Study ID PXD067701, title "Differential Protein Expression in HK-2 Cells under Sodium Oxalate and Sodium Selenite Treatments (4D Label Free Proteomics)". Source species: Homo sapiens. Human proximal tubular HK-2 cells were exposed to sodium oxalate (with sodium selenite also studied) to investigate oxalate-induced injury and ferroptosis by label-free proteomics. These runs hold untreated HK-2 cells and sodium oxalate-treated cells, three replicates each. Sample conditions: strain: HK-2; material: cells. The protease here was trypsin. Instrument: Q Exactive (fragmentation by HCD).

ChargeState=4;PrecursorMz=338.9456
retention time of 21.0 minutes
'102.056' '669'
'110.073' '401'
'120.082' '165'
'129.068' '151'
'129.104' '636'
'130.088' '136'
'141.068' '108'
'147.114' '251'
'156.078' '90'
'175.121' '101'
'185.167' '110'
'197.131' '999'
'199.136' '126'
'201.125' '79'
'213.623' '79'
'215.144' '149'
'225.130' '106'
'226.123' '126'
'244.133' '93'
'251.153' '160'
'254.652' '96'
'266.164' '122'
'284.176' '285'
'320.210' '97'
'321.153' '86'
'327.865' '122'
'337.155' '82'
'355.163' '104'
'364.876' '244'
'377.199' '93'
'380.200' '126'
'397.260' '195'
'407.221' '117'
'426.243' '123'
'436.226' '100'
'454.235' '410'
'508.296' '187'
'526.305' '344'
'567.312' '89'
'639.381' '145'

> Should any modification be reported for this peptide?
None to report.

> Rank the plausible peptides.
- ELEDKVIELHK, 99%

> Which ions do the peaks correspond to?
102.056 a1
110.073 immonium H
129.104 y1-H2O
130.088 y1-NH3
147.114 y1
199.136 y3++
215.144 a2
254.652 y4-H2O++
266.164 y2-H2O
284.176 y2
327.865 y8+++
397.260 y3
508.296 y4-H2O
526.305 y4
639.381 y5

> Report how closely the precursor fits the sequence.
The mass error is +13.7 ppm, as the calculated m/z is 338.9410.